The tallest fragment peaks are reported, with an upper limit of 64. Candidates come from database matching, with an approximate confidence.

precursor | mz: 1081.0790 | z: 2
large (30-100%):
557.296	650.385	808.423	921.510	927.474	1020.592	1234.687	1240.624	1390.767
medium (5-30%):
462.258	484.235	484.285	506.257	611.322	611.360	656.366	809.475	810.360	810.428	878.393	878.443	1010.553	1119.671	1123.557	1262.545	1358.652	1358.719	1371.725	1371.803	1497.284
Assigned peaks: 557.296 b6+, 656.366 b7+, 808.423 y7+, 921.510 y8+, 927.474 b10+, 1020.592 y9+, 1119.671 y10+, 1123.557 b12-H2O+, 1234.687 y11+, 1240.624 b13+, 1390.767 y13+
First choice: VAVETGVDGVDVVIGTSQFLR, 90%
Chemical formula: C95H157N25O32
Calculated mass: 2160.1426 Da
Precursor error: +0.4 ppm
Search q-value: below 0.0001
Measured neutral mass: 2160.143 Da
Stretches of unproven order: V1-G6, G9-V10, G15-R21

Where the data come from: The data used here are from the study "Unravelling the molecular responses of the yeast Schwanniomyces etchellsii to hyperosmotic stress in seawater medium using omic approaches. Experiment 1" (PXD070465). Sample conditions: organism: Schwanniomyces etchellsii; strain: CECT 11406; material: yeast cells. Proteolytic enzyme: trypsin. The spectra were recorded on TripleTOF 6600+.